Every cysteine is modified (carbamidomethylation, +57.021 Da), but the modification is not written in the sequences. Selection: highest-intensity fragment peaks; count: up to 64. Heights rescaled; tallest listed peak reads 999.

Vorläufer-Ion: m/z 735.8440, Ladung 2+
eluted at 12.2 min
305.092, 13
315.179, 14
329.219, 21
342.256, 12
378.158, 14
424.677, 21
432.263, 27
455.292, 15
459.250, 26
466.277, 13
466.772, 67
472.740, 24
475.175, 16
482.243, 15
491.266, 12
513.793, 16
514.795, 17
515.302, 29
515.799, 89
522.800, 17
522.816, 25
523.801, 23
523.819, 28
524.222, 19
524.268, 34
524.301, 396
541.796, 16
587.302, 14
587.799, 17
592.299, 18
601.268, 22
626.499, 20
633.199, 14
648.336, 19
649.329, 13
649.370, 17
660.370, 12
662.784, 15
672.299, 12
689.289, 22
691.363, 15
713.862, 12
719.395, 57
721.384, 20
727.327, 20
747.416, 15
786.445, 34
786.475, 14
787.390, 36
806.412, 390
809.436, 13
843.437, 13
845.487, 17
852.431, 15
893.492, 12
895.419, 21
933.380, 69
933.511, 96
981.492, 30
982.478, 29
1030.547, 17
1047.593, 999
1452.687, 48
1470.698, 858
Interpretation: (-17.03)-QYSKEYQEKER (toss-up)
Measured neutral mass: 1469.673 Da
Peak annotations:
y3	432.263
b5-H2O	601.268
prec-NH3++	727.327
y6	852.431

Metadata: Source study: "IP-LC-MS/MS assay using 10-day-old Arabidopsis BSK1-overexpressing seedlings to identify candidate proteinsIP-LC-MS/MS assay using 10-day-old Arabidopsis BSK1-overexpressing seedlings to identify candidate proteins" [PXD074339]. The sample was sourced from Arabidopsis thaliana. The sample: material: seedlings; time: 10 days; extract: anti-GFP immunoprecipitation. Digested with trypsin. Tandem mass spectra were obtained on timsTOF Pro by means of CID fragmentation.